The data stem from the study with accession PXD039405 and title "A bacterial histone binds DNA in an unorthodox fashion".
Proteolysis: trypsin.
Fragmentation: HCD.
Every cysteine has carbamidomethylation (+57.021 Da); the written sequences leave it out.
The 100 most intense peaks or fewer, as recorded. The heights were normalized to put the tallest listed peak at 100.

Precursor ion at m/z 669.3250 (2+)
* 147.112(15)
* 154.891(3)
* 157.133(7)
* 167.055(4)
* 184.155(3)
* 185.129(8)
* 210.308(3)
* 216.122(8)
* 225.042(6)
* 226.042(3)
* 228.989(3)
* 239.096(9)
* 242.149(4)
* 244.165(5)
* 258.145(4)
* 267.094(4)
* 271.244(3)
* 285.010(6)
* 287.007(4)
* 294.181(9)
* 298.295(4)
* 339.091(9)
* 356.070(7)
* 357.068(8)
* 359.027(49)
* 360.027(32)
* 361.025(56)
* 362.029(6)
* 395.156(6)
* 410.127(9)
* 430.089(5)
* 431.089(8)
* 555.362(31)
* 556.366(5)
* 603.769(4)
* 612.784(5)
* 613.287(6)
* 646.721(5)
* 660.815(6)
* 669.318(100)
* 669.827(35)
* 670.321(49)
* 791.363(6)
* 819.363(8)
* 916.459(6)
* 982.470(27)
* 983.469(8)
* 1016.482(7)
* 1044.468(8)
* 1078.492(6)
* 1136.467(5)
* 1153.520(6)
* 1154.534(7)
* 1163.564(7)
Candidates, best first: {"LAGNPSQEPQFK plus a sodium ion in place of a proton (+21.982 Da), site not determined": "highly likely, 90%"}
Peak assignments:
147.112	y1
157.133	a2
185.129	b2
242.149	b3
294.181	y2
603.769	y11-H2O++
612.784	y11++
613.287	y11++ 13C
660.815	p-NH3++
791.363	a8
819.363	b8
982.470	y8
983.469	y8 13C
1016.482	a10
1044.468	b10
1078.492	y9-H2O
1153.520	y10